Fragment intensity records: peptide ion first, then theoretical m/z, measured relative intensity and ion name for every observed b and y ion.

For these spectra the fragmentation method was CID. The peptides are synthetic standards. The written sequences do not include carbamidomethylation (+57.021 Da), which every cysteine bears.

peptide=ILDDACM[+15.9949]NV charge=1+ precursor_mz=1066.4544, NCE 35
mz=949.375; intensity=100; label=b8
mz=539.195; intensity=75; label=y4
mz=840.286; intensity=48; label=y7
mz=835.332; intensity=47; label=b7
mz=688.297; intensity=42; label=b6
mz=610.232; intensity=23; label=y5
mz=725.259; intensity=19; label=y6
mz=379.165; intensity=17; label=y3
mz=528.266; intensity=9; label=b5
mz=953.370; intensity=9; label=y8
mz=457.229; intensity=6; label=b4
mz=342.202; intensity=2; label=b3

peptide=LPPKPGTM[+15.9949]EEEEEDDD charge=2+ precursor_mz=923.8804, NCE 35
mz=867.338; intensity=100; label=y15^2
mz=857.362; intensity=55; label=b15^2
mz=799.848; intensity=53; label=b14^2
mz=818.812; intensity=35; label=y14^2
mz=1411.469; intensity=35; label=y12
mz=1636.617; intensity=31; label=y14
mz=1225.577; intensity=16; label=b11
mz=742.335; intensity=13; label=b13^2
mz=436.292; intensity=11; label=b4
mz=1096.534; intensity=10; label=b10
mz=880.269; intensity=8; label=y7
mz=838.449; intensity=8; label=b8
mz=1354.620; intensity=7; label=b12
mz=622.184; intensity=7; label=y5
mz=751.226; intensity=7; label=y6
mz=967.492; intensity=5; label=b9
mz=691.414; intensity=4; label=b7
mz=493.141; intensity=4; label=y4
mz=1156.347; intensity=4; label=y9
mz=1009.312; intensity=3; label=y8
mz=533.345; intensity=3; label=b5
mz=770.286; intensity=3; label=y13^2
mz=1539.564; intensity=2; label=y13
mz=1483.662; intensity=1; label=b13
mz=308.197; intensity=1; label=b3
mz=364.099; intensity=1; label=y3
mz=1257.395; intensity=1; label=y10
mz=590.366; intensity=1; label=b6
mz=1733.669; intensity=1; label=y15
mz=419.728; intensity=1; label=b8^2
mz=548.771; intensity=1; label=b10^2
mz=613.292; intensity=1; label=b11^2

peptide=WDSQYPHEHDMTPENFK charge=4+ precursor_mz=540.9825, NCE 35
mz=634.320; intensity=100; label=y5
mz=658.948; intensity=74; label=y16^3
mz=620.605; intensity=64; label=y15^3
mz=317.663; intensity=44; label=y5^2
mz=509.870; intensity=40; label=b12^3
mz=735.367; intensity=23; label=y6
mz=741.328; intensity=14; label=y12^2
mz=476.188; intensity=14; label=b11^3
mz=368.187; intensity=13; label=y6^2
mz=648.257; intensity=12; label=b10^2
mz=764.302; intensity=11; label=b12^2
mz=713.778; intensity=9; label=b11^2
mz=822.859; intensity=8; label=y13^2
mz=672.272; intensity=7; label=b16^3
mz=302.114; intensity=6; label=b2
mz=522.214; intensity=5; label=b8^2
mz=590.744; intensity=5; label=b9^2
mz=432.507; intensity=4; label=b10^3
mz=866.408; intensity=4; label=y7
mz=591.595; intensity=3; label=y14^3
mz=491.221; intensity=3; label=y8^2
mz=408.224; intensity=3; label=y3
mz=433.707; intensity=2; label=y7^2
mz=624.272; intensity=2; label=y10^2
mz=692.801; intensity=2; label=y11^2
mz=680.267; intensity=2; label=b5
mz=548.909; intensity=2; label=y13^3
mz=373.503; intensity=1; label=y9^3
mz=934.371; intensity=1; label=b15^2
mz=457.693; intensity=1; label=b7^2
mz=389.146; intensity=1; label=b3
mz=416.517; intensity=1; label=y10^3
mz=559.750; intensity=1; label=y9^2
mz=294.181; intensity=1; label=y2
mz=394.165; intensity=1; label=b9^3
mz=981.435; intensity=1; label=y8
mz=886.888; intensity=1; label=y14^2
mz=877.349; intensity=1; label=b14^2
mz=914.379; intensity=1; label=b7
mz=930.404; intensity=1; label=y15^2
mz=1118.494; intensity=1; label=y9
mz=777.320; intensity=1; label=b6
mz=269.137; intensity=1; label=y4^2
mz=1180.481; intensity=1; label=b9
mz=1043.422; intensity=1; label=b8
mz=1247.536; intensity=1; label=y10
mz=537.267; intensity=1; label=y4

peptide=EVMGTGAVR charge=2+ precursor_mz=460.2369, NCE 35
mz=402.246; intensity=100; label=y4
mz=346.181; intensity=87; label=y7^2
mz=560.315; intensity=57; label=y6
mz=175.119; intensity=51; label=y1
mz=745.355; intensity=48; label=b8
mz=691.356; intensity=43; label=y7
mz=274.187; intensity=18; label=y2
mz=503.294; intensity=18; label=y5
mz=229.118; intensity=15; label=b2
mz=345.224; intensity=10; label=y3
mz=360.159; intensity=8; label=b3
mz=518.228; intensity=6; label=b5
mz=417.180; intensity=4; label=b4
mz=395.716; intensity=3; label=y8^2
mz=575.249; intensity=1; label=b6
mz=646.286; intensity=1; label=b7
mz=790.424; intensity=1; label=y8
mz=252.150; intensity=1; label=y5^2

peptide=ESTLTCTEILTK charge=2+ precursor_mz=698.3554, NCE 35
mz=1266.661; intensity=100; label=y11
mz=965.497; intensity=52; label=y8
mz=633.834; intensity=39; label=y11^2
mz=864.450; intensity=30; label=y7
mz=361.245; intensity=18; label=y3
mz=248.160; intensity=12; label=y2
mz=474.329; intensity=8; label=y4
mz=603.371; intensity=8; label=y5
mz=590.318; intensity=7; label=y10^2
mz=1148.550; intensity=7; label=b10
mz=1249.598; intensity=6; label=b11
mz=1078.581; intensity=6; label=y9
mz=1035.466; intensity=6; label=b9
mz=704.419; intensity=5; label=y6
mz=539.794; intensity=4; label=y9^2
mz=1179.629; intensity=4; label=y10
mz=431.214; intensity=4; label=b4
mz=532.261; intensity=4; label=b5
mz=922.382; intensity=3; label=b8
mz=483.252; intensity=3; label=y8^2
mz=318.130; intensity=3; label=b3
mz=793.340; intensity=2; label=b7
mz=217.082; intensity=1; label=b2
mz=692.292; intensity=1; label=b6

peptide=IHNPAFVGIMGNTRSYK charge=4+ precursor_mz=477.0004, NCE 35
mz=563.787; intensity=100; label=y10^2
mz=458.240; intensity=54; label=y12^3
mz=686.856; intensity=37; label=y12^2
mz=409.217; intensity=24; label=y11^3
mz=613.322; intensity=24; label=y11^2
mz=390.214; intensity=20; label=b7^2
mz=376.194; intensity=17; label=y10^3
mz=413.214; intensity=16; label=y7^2
mz=535.277; intensity=13; label=y9^2
mz=680.352; intensity=12; label=b6
mz=418.724; intensity=11; label=b8^2
mz=533.283; intensity=10; label=b5
mz=540.787; intensity=8; label=b10^2
mz=267.145; intensity=8; label=b5^2
mz=340.679; intensity=8; label=b6^2
mz=462.246; intensity=7; label=b4
mz=357.187; intensity=4; label=y9^3
mz=597.970; intensity=3; label=y16^3
mz=779.420; intensity=3; label=b7
mz=569.297; intensity=3; label=b11^2
mz=553.309; intensity=3; label=y4
mz=552.284; intensity=2; label=y15^3
mz=836.441; intensity=2; label=b8
mz=365.193; intensity=2; label=b3
mz=384.704; intensity=2; label=y6^2
mz=183.100; intensity=1; label=b3^2
mz=319.492; intensity=1; label=y8^3
mz=586.963; intensity=1; label=b16^3
mz=251.150; intensity=1; label=b2
mz=532.609; intensity=1; label=b15^3
mz=768.400; intensity=1; label=y6
mz=825.421; intensity=1; label=y7
mz=277.158; intensity=1; label=y4^2
mz=199.108; intensity=1; label=y3^2
mz=147.113; intensity=1; label=y1
mz=397.208; intensity=1; label=y3
mz=514.270; intensity=1; label=y14^3
mz=185.108; intensity=1; label=y4^3
mz=503.598; intensity=1; label=b14^3
mz=231.627; intensity=1; label=b4^2
mz=327.682; intensity=1; label=y5^2
mz=275.812; intensity=1; label=y7^3
mz=310.176; intensity=1; label=y2
mz=654.357; intensity=1; label=y5
mz=1080.566; intensity=1; label=b10
mz=626.319; intensity=1; label=b12^2
mz=798.409; intensity=1; label=b15^2
mz=949.525; intensity=1; label=b9
mz=256.805; intensity=1; label=y6^3
mz=481.919; intensity=1; label=y13^3
mz=722.374; intensity=1; label=y13^2
mz=896.452; intensity=1; label=y16^2
mz=827.922; intensity=1; label=y15^2
mz=478.735; intensity=1; label=y8^2

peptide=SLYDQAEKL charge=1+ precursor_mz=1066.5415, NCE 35
mz=807.352; intensity=100; label=b7
mz=678.309; intensity=81; label=b6
mz=866.425; intensity=51; label=y7
mz=588.335; intensity=46; label=y5
mz=607.272; intensity=44; label=b5
mz=703.362; intensity=42; label=y6
mz=935.447; intensity=31; label=b8
mz=460.277; intensity=26; label=y4
mz=479.214; intensity=21; label=b4
mz=364.187; intensity=14; label=b3
mz=389.239; intensity=13; label=y3
mz=979.509; intensity=4; label=y8

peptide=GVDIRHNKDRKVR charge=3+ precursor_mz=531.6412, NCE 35
mz=279.695; intensity=100; label=y4^2
mz=709.902; intensity=64; label=b12^2
mz=1035.533; intensity=29; label=b9
mz=596.321; intensity=26; label=b10^2
mz=718.913; intensity=23; label=y11^2
mz=402.282; intensity=21; label=y3
mz=660.368; intensity=14; label=b11^2
mz=175.119; intensity=14; label=y1
mz=526.807; intensity=13; label=y8^2
mz=337.209; intensity=13; label=y5^2
mz=271.158; intensity=12; label=b5^2
mz=541.309; intensity=11; label=b5
mz=460.757; intensity=11; label=b8^2
mz=401.256; intensity=9; label=y6^2
mz=558.383; intensity=8; label=y4
mz=458.278; intensity=8; label=y7^2
mz=661.400; intensity=8; label=y10^2
mz=272.124; intensity=7; label=b3
mz=385.208; intensity=6; label=b4
mz=604.858; intensity=5; label=y9^2
mz=678.368; intensity=5; label=b6
mz=274.187; intensity=4; label=y2
mz=920.506; intensity=4; label=b8
mz=157.097; intensity=4; label=b2
mz=792.411; intensity=3; label=b7
mz=396.709; intensity=3; label=b7^2
mz=673.410; intensity=1; label=y5
mz=339.688; intensity=1; label=b6^2
mz=768.448; intensity=1; label=y12^2
mz=801.505; intensity=1; label=y6
mz=915.548; intensity=1; label=y7
mz=201.645; intensity=1; label=y3^2
mz=1052.607; intensity=1; label=y8

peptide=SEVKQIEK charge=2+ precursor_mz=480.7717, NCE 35
mz=372.734; intensity=100; label=y6^2
mz=744.461; intensity=44; label=y6
mz=645.393; intensity=36; label=y5
mz=217.082; intensity=29; label=b2
mz=517.298; intensity=20; label=y4
mz=814.430; intensity=19; label=b7
mz=685.388; intensity=10; label=b6
mz=147.113; intensity=7; label=y1
mz=389.239; intensity=7; label=y3
mz=572.304; intensity=7; label=b5
mz=276.155; intensity=6; label=y2
mz=316.150; intensity=5; label=b3
mz=437.256; intensity=5; label=y7^2
mz=444.245; intensity=3; label=b4
mz=323.200; intensity=2; label=y5^2
mz=259.153; intensity=1; label=y4^2
mz=407.719; intensity=1; label=b7^2
mz=343.198; intensity=1; label=b6^2
mz=873.504; intensity=1; label=y7

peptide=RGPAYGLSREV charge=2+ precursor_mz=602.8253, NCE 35
mz=479.764; intensity=100; label=b9^2
mz=715.389; intensity=47; label=b7
mz=1048.542; intensity=44; label=y10
mz=991.521; intensity=28; label=y9
mz=802.421; intensity=27; label=b8
mz=660.367; intensity=16; label=y6
mz=823.431; intensity=12; label=y7
mz=382.220; intensity=11; label=b4
mz=490.262; intensity=6; label=y4
mz=496.264; intensity=4; label=y9^2
mz=894.468; intensity=4; label=y8
mz=403.230; intensity=4; label=y3
mz=401.714; intensity=3; label=b8^2
mz=214.130; intensity=2; label=b2
mz=958.522; intensity=2; label=b9
mz=311.183; intensity=2; label=b3
mz=524.775; intensity=1; label=y10^2
mz=247.129; intensity=1; label=y2
mz=358.198; intensity=1; label=b7^2
mz=603.346; intensity=1; label=y5
mz=301.656; intensity=1; label=b6^2
mz=602.305; intensity=1; label=b6
mz=447.738; intensity=1; label=y8^2
mz=273.145; intensity=1; label=b5^2
mz=412.219; intensity=1; label=y7^2
mz=302.177; intensity=1; label=y5^2
mz=1087.564; intensity=1; label=b10

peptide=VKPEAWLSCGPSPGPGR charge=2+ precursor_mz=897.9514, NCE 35
mz=784.370; intensity=100; label=y15^2
mz=971.436; intensity=33; label=y10
mz=1084.520; intensity=18; label=y11
mz=483.267; intensity=16; label=y5
mz=724.374; intensity=15; label=y8
mz=1567.732; intensity=14; label=y15
mz=1270.600; intensity=13; label=y12
mz=884.404; intensity=11; label=y9
mz=824.466; intensity=9; label=b7
mz=667.352; intensity=8; label=y7
mz=848.417; intensity=8; label=y16^2
mz=1341.637; intensity=8; label=y13
mz=1312.635; intensity=6; label=b12
mz=711.382; intensity=5; label=b6
mz=1071.529; intensity=4; label=b9
mz=1128.551; intensity=3; label=b10
mz=456.253; intensity=2; label=b8^2
mz=454.266; intensity=2; label=b4
mz=570.299; intensity=2; label=y6
mz=911.499; intensity=2; label=b8
mz=671.322; intensity=2; label=y13^2
mz=329.193; intensity=1; label=y3
mz=1470.679; intensity=1; label=y14
mz=1620.784; intensity=1; label=b16
mz=525.303; intensity=1; label=b5
mz=1466.710; intensity=1; label=b14
mz=386.215; intensity=1; label=y4
mz=613.305; intensity=1; label=b11^2
mz=656.821; intensity=1; label=b12^2
mz=635.803; intensity=1; label=y12^2
mz=1225.603; intensity=1; label=b11
mz=486.222; intensity=1; label=y10^2
mz=705.348; intensity=1; label=b13^2
mz=542.764; intensity=1; label=y11^2
mz=536.268; intensity=1; label=b9^2
mz=782.385; intensity=1; label=b15^2
mz=1409.688; intensity=1; label=b13
mz=325.223; intensity=1; label=b3
mz=1563.762; intensity=1; label=b15
mz=564.779; intensity=1; label=b10^2